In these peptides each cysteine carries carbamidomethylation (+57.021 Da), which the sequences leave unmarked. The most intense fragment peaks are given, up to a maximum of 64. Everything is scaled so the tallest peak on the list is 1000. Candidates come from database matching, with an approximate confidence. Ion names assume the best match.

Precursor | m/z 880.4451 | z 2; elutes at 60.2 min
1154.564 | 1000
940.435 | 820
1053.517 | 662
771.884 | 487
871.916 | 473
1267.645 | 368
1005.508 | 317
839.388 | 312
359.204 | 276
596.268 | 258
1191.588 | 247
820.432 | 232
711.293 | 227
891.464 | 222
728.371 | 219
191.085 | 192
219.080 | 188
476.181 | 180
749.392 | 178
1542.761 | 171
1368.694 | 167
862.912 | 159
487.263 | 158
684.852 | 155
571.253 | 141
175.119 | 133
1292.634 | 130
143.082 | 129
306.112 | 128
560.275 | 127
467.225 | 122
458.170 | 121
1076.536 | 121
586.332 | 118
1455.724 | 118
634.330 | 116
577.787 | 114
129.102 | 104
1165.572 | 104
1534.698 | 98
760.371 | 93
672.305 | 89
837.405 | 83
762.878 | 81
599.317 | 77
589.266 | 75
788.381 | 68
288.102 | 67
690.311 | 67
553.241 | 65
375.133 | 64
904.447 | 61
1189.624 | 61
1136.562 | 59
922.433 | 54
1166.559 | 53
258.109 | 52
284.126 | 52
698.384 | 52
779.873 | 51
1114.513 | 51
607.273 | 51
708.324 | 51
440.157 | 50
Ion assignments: 175.119 = y1, 359.204 = y3, 487.263 = y4, 586.332 = y5, 749.392 = y6, 820.432 = y7, 891.464 = y8, 1005.508 = y9, 1191.588 = y10, 1292.634 = y11, 788.381 = y14^2+, 779.873 = y14-NH3^2+, 922.433 = b9-H2O, 871.916 = precursor-NH3^2+, 284.126 = int. GPE
ID: ALGPETWNAAYVQPSR - firm, 99%
Mods: none | Chemical formula: C79H118N22O24 | Calculated monoisotopic mass: 1758.8689 Da | Mass error: +3.8 ppm | Cleavages seen: 11 of 15 | Neutral mass: 1758.876 Da

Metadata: Protease: trypsin. MS/MS on LTQ Orbitrap, fragmentation by HCD.